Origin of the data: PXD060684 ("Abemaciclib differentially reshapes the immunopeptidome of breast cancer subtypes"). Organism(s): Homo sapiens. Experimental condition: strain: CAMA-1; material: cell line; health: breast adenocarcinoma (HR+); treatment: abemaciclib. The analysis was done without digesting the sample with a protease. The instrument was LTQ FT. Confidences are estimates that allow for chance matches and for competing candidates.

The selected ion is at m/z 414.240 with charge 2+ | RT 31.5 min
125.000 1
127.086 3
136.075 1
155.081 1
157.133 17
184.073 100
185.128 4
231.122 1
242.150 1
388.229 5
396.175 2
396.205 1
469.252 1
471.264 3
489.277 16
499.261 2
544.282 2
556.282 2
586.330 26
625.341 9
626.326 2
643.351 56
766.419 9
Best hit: ALGPTGRGV
Conf.: firm
Formula: C35H62N12O11 | Calculated mass: 826.4661 Da | Intensity explained: 54% | Protein's organism: Homo sapiens | Observed mass: 826.465 Da | Residues the ladder does not order: A1-L2, G6-V9
Annotation:
125.000 1 ?
127.086 3 int(GP-CO)
136.075 1 ?
155.081 1 int(GP)
157.133 17 a2
184.073 100 ?
185.128 4 b2
231.122 1 ?
242.150 1 b3
388.229 5 y4
396.175 2 ?
396.205 1 ?
469.252 1 int(PTGRG)
471.264 3 y5-H2O
489.277 16 y5
499.261 2 ?
544.282 2 ?
556.282 2 ?
586.330 26 y6
625.341 9 y7-H2O
626.326 2 y7-NH3
643.351 56 y7
766.419 9 ?